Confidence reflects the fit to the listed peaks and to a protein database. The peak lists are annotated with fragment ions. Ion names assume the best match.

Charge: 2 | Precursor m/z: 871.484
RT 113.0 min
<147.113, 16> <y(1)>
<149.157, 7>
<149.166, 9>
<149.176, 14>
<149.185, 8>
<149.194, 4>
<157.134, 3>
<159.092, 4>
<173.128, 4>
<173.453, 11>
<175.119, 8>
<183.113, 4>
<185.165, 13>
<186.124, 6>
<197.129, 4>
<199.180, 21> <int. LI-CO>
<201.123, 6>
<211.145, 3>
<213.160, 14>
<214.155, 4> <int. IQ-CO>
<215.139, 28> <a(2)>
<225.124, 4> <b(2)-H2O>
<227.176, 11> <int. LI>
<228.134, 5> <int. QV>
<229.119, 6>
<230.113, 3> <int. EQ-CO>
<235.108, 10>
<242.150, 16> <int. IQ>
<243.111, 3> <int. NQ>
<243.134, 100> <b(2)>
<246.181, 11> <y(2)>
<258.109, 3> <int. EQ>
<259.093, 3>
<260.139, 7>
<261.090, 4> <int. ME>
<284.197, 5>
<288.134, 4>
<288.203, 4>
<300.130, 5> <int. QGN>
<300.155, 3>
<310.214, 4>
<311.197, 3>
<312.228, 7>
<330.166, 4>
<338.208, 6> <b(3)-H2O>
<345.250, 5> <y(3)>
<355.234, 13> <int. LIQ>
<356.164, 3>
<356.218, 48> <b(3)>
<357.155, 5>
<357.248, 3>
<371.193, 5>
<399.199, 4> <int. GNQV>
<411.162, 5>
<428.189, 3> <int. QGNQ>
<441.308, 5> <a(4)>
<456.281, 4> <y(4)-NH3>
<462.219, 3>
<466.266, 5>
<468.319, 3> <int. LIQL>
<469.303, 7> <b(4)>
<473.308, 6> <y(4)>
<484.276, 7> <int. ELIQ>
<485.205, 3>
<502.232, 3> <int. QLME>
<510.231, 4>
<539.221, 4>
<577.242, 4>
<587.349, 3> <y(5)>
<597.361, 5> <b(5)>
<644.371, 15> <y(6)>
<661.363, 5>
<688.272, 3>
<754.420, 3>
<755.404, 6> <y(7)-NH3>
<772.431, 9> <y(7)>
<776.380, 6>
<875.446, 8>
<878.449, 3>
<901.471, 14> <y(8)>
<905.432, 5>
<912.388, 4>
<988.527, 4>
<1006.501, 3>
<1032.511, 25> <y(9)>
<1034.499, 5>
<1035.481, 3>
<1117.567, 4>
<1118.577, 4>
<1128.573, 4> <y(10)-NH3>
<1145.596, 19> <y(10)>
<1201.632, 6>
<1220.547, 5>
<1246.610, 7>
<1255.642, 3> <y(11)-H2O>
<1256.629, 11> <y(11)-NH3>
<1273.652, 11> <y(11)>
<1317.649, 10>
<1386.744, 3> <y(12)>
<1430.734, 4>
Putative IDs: {"LELIQLMEQGNQVVK": "firm, 99%"}
Chemical formula: C76H132N20O24S
Theoretical neutral mass: 1740.9444 Da
Bond coverage: 13 of 14
From protein: Autotransporter beta-domain protein (HMPREF0397_0697, D5RBW2)
Residues: 82-96
Organism: Fusobacterium nucleatum
Measured neutral mass: 1740.953 Da
Stretches of unproven order: L1-E2

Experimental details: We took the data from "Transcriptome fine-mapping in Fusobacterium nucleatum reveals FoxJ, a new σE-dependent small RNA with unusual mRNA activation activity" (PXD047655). Organism(s): Fusobacterium nucleatum subsp. nucleatum ATCC 23726. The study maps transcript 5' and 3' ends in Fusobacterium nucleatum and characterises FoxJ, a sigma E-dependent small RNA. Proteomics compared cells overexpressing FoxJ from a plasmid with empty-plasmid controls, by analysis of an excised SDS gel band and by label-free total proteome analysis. The sample: strain: ATCC 23726; material: cells; genome: NZ_CP028109.1. Protease for the digest: trypsin. MS/MS on Orbitrap Fusion, fragmentation by HCD.